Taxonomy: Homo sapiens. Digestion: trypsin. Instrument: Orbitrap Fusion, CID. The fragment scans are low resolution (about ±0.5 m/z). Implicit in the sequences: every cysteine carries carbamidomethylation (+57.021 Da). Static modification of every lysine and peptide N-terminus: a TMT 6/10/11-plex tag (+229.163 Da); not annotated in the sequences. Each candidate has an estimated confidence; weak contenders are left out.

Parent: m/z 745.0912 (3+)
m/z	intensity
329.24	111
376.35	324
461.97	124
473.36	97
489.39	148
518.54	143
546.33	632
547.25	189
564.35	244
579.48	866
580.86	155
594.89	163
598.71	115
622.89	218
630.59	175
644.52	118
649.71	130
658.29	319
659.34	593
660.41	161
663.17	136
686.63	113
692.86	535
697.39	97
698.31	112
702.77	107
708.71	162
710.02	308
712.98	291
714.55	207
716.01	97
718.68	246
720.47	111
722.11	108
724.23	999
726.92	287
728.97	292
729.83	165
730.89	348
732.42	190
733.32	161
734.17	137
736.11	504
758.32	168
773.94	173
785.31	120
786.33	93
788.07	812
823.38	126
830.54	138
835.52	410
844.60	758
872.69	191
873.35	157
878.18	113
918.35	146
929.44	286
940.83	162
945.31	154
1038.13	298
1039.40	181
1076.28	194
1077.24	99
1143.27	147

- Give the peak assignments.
  376.35 y1, 489.39 y2, 546.33 y3, 659.34 y4, 758.32 y5, 918.35 y6, 945.31 b7, 473.36 b7 2+, 579.48 b9 2+, 622.89 b10 2+, 658.29 b11 2+, 788.07 b13 2+, 844.60 b14 2+, 929.44 b16 2+, 835.52 b14-H2O 2+, 547.25 y3 isotope, 660.41 y4 isotope

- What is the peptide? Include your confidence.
  1. GRVFANAPDSACVIGLK (0.99)

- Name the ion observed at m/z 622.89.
  It is b10 2+ at m/z 622.89: the first 10 residues (GRVFANAPDS), charge 2+.

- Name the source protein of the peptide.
  ATP-dependent 6-phosphofructokinase, liver type (PFKL, P17858), residues 697 to 713.

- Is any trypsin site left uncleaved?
  Missed sites: 1, after R2.

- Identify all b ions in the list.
  b7, b9, b10, b11, b13, b14 and b16.